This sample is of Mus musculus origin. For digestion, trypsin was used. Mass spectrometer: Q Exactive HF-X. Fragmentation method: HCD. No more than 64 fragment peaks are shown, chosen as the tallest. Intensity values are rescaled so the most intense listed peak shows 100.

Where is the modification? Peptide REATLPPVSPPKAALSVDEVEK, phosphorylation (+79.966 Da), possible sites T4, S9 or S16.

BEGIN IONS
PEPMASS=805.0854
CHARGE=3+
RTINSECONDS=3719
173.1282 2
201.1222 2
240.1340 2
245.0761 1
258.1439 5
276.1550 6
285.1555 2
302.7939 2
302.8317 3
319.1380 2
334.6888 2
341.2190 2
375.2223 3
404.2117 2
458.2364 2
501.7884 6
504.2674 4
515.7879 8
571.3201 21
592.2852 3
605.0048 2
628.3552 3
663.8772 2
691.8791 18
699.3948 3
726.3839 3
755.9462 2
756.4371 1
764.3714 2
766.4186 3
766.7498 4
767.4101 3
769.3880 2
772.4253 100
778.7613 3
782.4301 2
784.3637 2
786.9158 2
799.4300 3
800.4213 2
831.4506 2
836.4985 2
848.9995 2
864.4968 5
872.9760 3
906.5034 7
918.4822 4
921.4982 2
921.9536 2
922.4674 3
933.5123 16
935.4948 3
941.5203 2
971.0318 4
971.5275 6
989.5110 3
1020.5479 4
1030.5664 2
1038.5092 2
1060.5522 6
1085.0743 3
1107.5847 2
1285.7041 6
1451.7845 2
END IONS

b5 at 571.3201, b8 at 864.4968 and y17²⁺ at 921.9536 will fit S9 but will not fit T4. Localization to S9 is in line with y13²⁺ at 691.8791, y8 at 918.4822 and y12 at 1285.7041; localization to S16 is not. S9 bears the modification, and the peptide is REATLPPVS[Phospho]PPKAALSVDEVEK.

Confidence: very high, 99%
Interpreted peaks: y2 +EK (276.1550), y3 +V (375.2223), y4 +E (504.2674), y8 (918.4822), y9 +A (989.5110), y10 +A (1060.5522), y12 +PK (1285.7041), y13²⁺ +P (691.8791), y17²⁺ (921.9536), b4 (458.2364), b5 +L (571.3201), b6²⁺ +P (334.6888), b8 +PV (864.4968), y2-H2O (258.1439), y14-H3PO4 (1451.7845), y14-H3PO4²⁺ (726.3839), y17-H3PO4²⁺ (872.9760), b9-H3PO4 (933.5123), b10-H3PO4 (1030.5664), b10-H3PO4²⁺ (515.7879), b12-H3PO4²⁺ (628.3552), b13-H3PO4²⁺ (663.8772), b14-H3PO4²⁺ (699.3948), b15-H3PO4²⁺ (755.9462), b17-H3PO4²⁺ (848.9995), b18-H3PO4²⁺ (906.5034), b19-H3PO4²⁺ (971.0318), b20-H3PO4²⁺ (1020.5479), b21-H3PO4²⁺ (1085.0743), a8 (836.4985), prec-H3PO4³⁺ (772.4253), internal LS-CO (173.1282), internal LS (201.1222), internal DE (245.0761), b19-H3PO4²⁺ iso1 (971.5275)